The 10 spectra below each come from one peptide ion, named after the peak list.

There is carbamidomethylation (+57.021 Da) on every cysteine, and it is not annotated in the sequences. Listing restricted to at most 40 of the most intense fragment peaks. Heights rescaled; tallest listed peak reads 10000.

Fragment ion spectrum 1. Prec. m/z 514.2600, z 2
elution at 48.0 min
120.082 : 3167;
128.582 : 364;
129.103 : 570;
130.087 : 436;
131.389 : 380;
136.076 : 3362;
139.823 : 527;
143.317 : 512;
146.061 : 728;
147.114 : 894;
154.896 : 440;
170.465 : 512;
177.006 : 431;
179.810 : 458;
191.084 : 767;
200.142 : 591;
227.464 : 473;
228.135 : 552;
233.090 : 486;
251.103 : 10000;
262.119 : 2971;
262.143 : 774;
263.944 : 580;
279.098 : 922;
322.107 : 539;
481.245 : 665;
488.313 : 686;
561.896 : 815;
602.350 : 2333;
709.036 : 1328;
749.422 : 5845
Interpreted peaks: y1+ +K at 147.114, y2+ +D at 262.143, y4+ +IL at 488.313, y5+ +N at 602.350, y6+ +F at 749.422, b2+ +N[+0.9840]Y at 279.098, y1-H2O+ at 129.103, y1-NH3+ at 130.087, a2+ at 251.103, int NI-CO at 200.142, int NI at 228.135, int FN at 262.119, F immonium at 120.082, Y immonium at 136.076
Peptide: N[+0.9840]YFNILDK (99%)
Mods: deamidation on N1 | Formula: C48H70N10O15 | Mass error: +3.1 ppm | Share of listed intensity explained: 77% | Cleavages seen: 5 of 7 | Protein: F-box only protein 25 (FBXO25, Q8TCJ0) | Protein's organism: Homo sapiens

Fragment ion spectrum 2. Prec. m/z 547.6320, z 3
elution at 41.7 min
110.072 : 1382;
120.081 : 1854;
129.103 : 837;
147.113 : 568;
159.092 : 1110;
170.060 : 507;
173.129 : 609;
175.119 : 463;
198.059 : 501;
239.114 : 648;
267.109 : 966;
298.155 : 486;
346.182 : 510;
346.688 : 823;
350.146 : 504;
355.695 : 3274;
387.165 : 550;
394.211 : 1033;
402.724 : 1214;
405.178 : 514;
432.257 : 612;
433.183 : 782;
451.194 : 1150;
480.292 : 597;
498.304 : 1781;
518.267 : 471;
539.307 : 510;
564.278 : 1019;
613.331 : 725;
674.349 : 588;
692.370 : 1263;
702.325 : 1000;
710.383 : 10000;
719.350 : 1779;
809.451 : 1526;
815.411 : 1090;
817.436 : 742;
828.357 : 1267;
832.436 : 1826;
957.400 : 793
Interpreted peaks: y1+ +K at 147.113, y4+ +HTI at 498.304, y5+ +D at 613.331, y6+ +P at 710.383, y6++ at 355.695, y7+ +V at 809.451, b5+ at 719.350, b6+ +L at 832.436, y1-H2O+ at 129.103, y4-H2O+ at 480.292, y6-H2O+ at 692.370, y6-H2O++ at 346.688, b2-NH3+ at 298.155, b5-NH3+ at 702.325, b6-NH3+ at 815.411, int HT at 239.114, int PDH at 350.146, int EQF-H2O at 387.165, int EQF at 405.178, int PDHT at 451.194, int PDHTI at 564.278, H immonium at 110.072, F immonium at 120.081, W immonium at 159.092
Peptide: WKEQFLVPDHTIK (99%)
Mods: none | Formula: C78H117N19O20 | Mass error: +1.2 ppm | Share of listed intensity explained: 76% | Cleavages seen: 6 of 12 | Protein: Glucose-induced degradation protein 4 homolog (GID4, Q8IVV7) | Protein's organism: Homo sapiens

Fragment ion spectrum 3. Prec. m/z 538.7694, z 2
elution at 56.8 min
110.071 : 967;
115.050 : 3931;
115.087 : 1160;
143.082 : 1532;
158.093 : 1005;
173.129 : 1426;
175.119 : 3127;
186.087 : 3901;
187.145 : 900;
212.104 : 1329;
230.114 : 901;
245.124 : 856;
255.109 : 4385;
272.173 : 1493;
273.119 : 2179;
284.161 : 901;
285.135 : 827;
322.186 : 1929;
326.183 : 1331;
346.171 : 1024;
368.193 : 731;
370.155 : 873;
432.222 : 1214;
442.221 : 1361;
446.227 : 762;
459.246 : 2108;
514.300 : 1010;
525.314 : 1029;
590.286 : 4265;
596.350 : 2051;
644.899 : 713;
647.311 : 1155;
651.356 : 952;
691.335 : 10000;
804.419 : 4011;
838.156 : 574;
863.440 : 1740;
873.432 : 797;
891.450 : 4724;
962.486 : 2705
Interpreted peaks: y1+ +R at 175.119, y2+ +F at 322.186, y3+ +H at 459.246, y4+ +M at 590.286, y5+ +T at 691.335, y5++ at 346.171, y6+ +L at 804.419, y7+ +S at 891.450, y7++ at 446.227, y8+ +A at 962.486, b1+ +[+43.0058]-A at 115.050, b2+ +A at 186.087, b3+ +S at 273.119, y3-NH3+ at 442.221, y7-H2O+ at 873.432, b3-H2O+ at 255.109, b4-H2O+ at 368.193, a2+ at 158.093, a3+ at 245.124, int HF at 285.135, int TMH at 370.155, H immonium at 110.071
Peptide: [+43.0058]-AASLTMHFR (99%)
Mods: carbamylation on the N-terminus | Formula: C46H73N15O13S | Mass error: +0.9 ppm | Share of listed intensity explained: 73% | Cleavages seen: 8 of 8 | Protein: Synemin (SYNM, O15061) | Protein's organism: Homo sapiens

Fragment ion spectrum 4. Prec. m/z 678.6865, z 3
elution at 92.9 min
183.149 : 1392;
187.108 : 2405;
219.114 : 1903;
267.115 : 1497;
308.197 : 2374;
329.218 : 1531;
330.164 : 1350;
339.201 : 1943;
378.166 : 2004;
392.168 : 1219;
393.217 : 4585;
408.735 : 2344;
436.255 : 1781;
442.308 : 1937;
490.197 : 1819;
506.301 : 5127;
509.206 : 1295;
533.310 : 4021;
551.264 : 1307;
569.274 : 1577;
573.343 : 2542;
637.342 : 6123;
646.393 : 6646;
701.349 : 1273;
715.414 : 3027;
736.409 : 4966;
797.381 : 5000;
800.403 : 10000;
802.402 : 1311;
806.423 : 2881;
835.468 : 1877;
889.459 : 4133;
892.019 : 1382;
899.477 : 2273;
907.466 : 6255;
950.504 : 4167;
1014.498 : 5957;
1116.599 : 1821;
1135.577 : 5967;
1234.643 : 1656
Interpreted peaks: y3+ +M[+15.9949]VK at 393.217, y4+ +I at 506.301, y5+ +M at 637.342, y6+ +Y at 800.403, y7+ +V at 899.477, y8+ +D at 1014.498, b3+ +LPQ at 339.201, b4+ +P at 436.255, b5+ +P at 533.310, b6+ +I at 646.393, b7+ +C at 806.423, b8+ +T at 907.466, b10+ +ID at 1135.577, b11+ +V at 1234.643, y3-CH4SO+ at 329.218, y5-CH4SO+ at 573.343, y6-CH4SO+ at 736.409, y8-CH4SO+ at 950.504, b8-H2O+ at 889.459, a2+ at 183.149, int PPI at 308.197, int TID at 330.164, int DVY at 378.166, int MIM[+15.9949] at 392.168, int CTID at 490.197, int DVYM at 509.206, int PPICT at 569.274
Peptide: LPQPPICTIDVYMIM[+15.9949]VK (90%) or PLQPPICTIDVYMIM[+15.9949]VK (5%)
Mods: oxidation on M15 | Formula: C92H152N20O25S3 | Mass error: -1.1 ppm | Share of listed intensity explained: 78% | Cleavages seen: 12 of 16

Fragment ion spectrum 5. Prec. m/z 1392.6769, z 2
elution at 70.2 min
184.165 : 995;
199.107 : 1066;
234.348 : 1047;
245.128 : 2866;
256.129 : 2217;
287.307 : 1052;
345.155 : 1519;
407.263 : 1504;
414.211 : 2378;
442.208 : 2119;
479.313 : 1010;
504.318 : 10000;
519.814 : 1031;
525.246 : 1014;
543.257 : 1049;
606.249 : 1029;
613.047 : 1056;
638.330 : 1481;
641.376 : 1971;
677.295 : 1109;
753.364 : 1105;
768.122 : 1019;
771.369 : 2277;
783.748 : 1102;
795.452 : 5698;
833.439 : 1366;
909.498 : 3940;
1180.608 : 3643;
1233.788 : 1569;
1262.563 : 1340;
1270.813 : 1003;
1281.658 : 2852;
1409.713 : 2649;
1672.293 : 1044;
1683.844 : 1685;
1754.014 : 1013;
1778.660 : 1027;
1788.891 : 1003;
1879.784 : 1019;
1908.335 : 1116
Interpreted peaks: y3+ +FIK at 407.263, y4+ +P at 504.318, y5+ +H at 641.376, y7+ +PG at 795.452, y8+ +N at 909.498, y11+ +GVD at 1180.608, y12+ +T at 1281.658, y13+ +Q at 1409.713, b23++ at 1262.563, int TP at 199.107, int PF at 245.128, int PTG at 256.129, int TGW at 345.155, int PTGW at 442.208, int PTGWT at 543.257
Peptide: TTPTGWTLDQCIQTGVDNPGHPFIK at M+1 (90%)
Mods: only the fixed ones | Formula: C123H187N33O39S | Share of listed intensity explained: 59% | Cleavages seen: 9 of 24 | Protein: Creatine kinase U-type, mitochondrial (CKMT1A, P12532) | Protein's organism: Homo sapiens

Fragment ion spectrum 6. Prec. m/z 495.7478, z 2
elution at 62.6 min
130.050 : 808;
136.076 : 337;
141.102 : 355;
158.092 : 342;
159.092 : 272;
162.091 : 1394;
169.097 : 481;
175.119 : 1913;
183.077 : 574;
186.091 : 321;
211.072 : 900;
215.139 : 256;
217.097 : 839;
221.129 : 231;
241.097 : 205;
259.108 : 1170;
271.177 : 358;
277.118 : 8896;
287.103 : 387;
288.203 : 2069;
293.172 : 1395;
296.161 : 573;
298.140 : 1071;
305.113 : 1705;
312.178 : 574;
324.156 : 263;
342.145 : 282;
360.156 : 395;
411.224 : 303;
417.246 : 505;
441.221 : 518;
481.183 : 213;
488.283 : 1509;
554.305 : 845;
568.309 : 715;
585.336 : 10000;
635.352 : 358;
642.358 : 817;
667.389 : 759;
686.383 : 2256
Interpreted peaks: y1+ +R at 175.119, y2+ +L at 288.203, y3+ +E at 417.246, y4+ +A at 488.283, y5+ +P at 585.336, y5++ at 293.172, y6+ +T at 686.383, b2+ +[+42.0106]-DF at 305.113, y1-NH3+ at 158.092, y2-NH3+ at 271.177, y5-NH3+ at 568.309, b2-H2O+ at 287.103, a1+ at 130.050, a2+ at 277.118, int PA-CO at 141.102, int PA at 169.097, int PAE at 298.140, int PAEL at 411.224
Peptide: [+42.0106]-DFTPAELR (99%)
Mods: acetylation on the N-terminus | Formula: C44H67N11O15 | Mass error: -0.8 ppm | Share of listed intensity explained: 74% | Cleavages seen: 6 of 7 | Protein: Membrane-associated progesterone receptor component 1 (PGRMC1, O00264) | Protein's organism: Homo sapiens

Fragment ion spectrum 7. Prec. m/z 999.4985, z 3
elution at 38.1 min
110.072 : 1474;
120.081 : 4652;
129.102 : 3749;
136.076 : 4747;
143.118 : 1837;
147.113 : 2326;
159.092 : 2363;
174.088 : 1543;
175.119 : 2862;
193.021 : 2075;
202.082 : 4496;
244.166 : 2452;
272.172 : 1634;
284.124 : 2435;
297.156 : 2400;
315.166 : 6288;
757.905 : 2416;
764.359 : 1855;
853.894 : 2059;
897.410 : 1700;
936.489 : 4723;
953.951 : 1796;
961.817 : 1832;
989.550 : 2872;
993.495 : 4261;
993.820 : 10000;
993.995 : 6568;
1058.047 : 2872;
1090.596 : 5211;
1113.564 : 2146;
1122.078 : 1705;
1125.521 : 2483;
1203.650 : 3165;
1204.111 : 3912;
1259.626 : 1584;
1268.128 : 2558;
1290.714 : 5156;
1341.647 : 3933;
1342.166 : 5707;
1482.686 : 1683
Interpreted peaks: y1+ +R at 175.119, y8+ at 989.550, y9+ +T at 1090.596, y11+ +SL at 1290.714, y13++ +SH at 757.905, y16++ +NKD at 936.489, y17++ +N[+0.9840] at 993.995, y18++ +K at 1058.047, y19++ +Q at 1122.078, y21++ +EY at 1268.128, b2+ +NS at 202.082, b3+ +L at 315.166, b9+ at 1125.521, b12+ +NKD at 1482.686, b14++ +SH at 853.894, b15++ +S at 897.410, b16++ +L at 953.951, y19-NH3++ at 1113.564, y21-NH3++ at 1259.626, b3-H2O+ at 297.156, a2+ at 174.088, precursor-H2O+++ at 993.495, precursor-NH3+++ at 993.820, H immonium at 110.072, F immonium at 120.081, Y immonium at 136.076
Peptide: NSLFEYQKN[+0.9840]NKDSHSLTTNIMEILR (95%)
Mods: deamidation on N9 | Formula: C129H206N36O44S | Mass error: +0.9 ppm | Share of listed intensity explained: 70% | Cleavages seen: 13 of 24 | Protein: Fibrinogen alpha chain (FGA, P02671) | Protein's organism: Homo sapiens

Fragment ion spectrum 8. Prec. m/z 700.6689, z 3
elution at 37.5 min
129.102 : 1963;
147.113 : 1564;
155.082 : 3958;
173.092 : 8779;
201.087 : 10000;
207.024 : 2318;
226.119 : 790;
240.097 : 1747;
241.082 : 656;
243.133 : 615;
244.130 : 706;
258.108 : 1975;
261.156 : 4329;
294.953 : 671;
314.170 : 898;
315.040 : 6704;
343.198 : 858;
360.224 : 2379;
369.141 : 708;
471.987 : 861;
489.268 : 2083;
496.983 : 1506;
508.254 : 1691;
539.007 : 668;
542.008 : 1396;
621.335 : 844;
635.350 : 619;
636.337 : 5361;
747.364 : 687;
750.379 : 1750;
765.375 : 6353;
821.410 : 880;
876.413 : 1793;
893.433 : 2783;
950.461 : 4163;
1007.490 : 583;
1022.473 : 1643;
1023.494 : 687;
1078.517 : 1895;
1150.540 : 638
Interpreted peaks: y1+ +K at 147.113, y2+ +N at 261.156, y3+ +V at 360.224, y4+ +Q[+0.9840] at 489.268, y5+ +F at 636.337, y6+ +E at 765.375, y7+ +Q at 893.433, y8+ +E at 1022.473, y9+ +Q at 1150.540, b2+ +AE at 201.087, b3+ +L at 314.170, b7+ at 821.410, b8+ +E at 950.461, b9+ +Q at 1078.517, y1-H2O+ at 129.102, y2-NH3+ at 244.130, y3-NH3+ at 343.198, y6-H2O+ at 747.364, y7-NH3+ at 876.413, a2+ at 173.092, int EQ-H2O at 240.097, int EL at 243.133, int EQ at 258.108, int LEQH at 508.254
Peptide: AELEQHLEQEQEFQ[+0.9840]VNK (99%)
Mods: deamidation on Q14 | Formula: C90H138N24O34 | Mass error: +2.0 ppm | Share of listed intensity explained: 73% | Cleavages seen: 12 of 16 | Protein: Coiled-coil domain-containing protein 6 (CCDC6, Q16204) | Protein's organism: Homo sapiens

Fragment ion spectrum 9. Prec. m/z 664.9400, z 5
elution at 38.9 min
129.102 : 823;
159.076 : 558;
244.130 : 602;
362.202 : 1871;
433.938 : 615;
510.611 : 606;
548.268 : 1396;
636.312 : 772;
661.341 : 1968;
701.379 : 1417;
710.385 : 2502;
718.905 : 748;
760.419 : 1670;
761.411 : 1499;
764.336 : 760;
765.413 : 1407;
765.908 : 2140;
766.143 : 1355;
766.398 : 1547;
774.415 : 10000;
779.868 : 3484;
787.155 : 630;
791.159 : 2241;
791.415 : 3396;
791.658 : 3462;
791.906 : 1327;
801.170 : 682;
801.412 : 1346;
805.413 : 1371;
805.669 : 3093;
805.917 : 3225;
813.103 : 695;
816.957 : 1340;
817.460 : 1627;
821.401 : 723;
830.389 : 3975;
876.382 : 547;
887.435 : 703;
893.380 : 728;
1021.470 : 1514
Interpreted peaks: y3+ +NTK at 362.202, y5+ +AD at 548.268, y7+ +SE at 764.336, y8+ +E at 893.380, y9+ +K at 1021.470, y11++ +HL at 636.312, y14++ +GTE at 779.868, y15++ +T at 830.389, b2+ +TG at 159.076, b13++ at 710.385, b14++ +Q at 774.415, y1-H2O+ at 129.102, b13-H2O++ at 701.379, b14-H2O++ at 765.413, b14-NH3++ at 765.908, precursor-NH3^5 at 661.341
Peptide: TGTTQSRSFRILAQITGTEHLKESEADNTK at M+1 (90%)
Mods: none | Formula: C139H231N43O51 | Share of listed intensity explained: 50% | Cleavages seen: 11 of 29 | Protein: PDZ and LIM domain protein 5 (PDLIM5, Q96HC4) | Protein's organism: Homo sapiens

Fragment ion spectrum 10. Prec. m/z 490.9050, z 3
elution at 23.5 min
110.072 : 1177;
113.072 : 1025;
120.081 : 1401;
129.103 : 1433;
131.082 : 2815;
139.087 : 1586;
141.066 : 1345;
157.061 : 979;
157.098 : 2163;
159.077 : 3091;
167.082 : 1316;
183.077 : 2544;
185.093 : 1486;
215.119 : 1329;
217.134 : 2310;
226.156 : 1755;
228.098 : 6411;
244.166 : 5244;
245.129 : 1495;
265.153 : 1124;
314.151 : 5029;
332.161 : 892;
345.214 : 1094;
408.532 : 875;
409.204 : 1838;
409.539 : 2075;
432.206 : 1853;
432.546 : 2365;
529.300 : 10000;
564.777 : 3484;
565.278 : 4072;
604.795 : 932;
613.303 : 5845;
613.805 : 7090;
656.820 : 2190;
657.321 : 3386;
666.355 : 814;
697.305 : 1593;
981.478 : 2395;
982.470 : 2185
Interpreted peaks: y2+ +PK at 244.166, y3+ +T at 345.214, y5+ +PS at 529.300, y5++ at 265.153, y6+ +H at 666.355, y9+ +SNN at 981.478, y10++ +F at 564.777, y11++ +P at 613.303, y11+++ at 409.204, y12++ +S at 656.820, b2+ +AS at 159.077, y1-H2O+ at 129.103, y2-H2O+ at 226.156, y11-NH3++ at 604.795, b2-H2O+ at 141.066, b3-H2O+ at 228.098, a2+ at 131.082, int SP-CO at 157.098, int SP-H2O at 167.082, int SP at 185.093, int PF-CO at 217.134, int PF at 245.129, int SPF-H2O at 314.151, int SPF at 332.161, int PFSNNH at 697.305, H immonium at 110.072, F immonium at 120.081, y11+++ iso1 at 409.539, y10++ iso1 at 565.278, y11++ iso1 at 613.805, y12++ iso1 at 657.321
Peptide: ASSPFSNNHPSTPK (99%)
Mods: none | Formula: C63H95N19O22 | Mass error: +2.2 ppm | Share of listed intensity explained: 86% | Cleavages seen: 8 of 13 | Protein: Chondrosarcoma-associated gene 1 protein (CSAG1, Q6PB30) | Protein's organism: Homo sapiens

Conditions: Derived from Homo sapiens. Proteins were digested with trypsin. Fragmentation | HCD.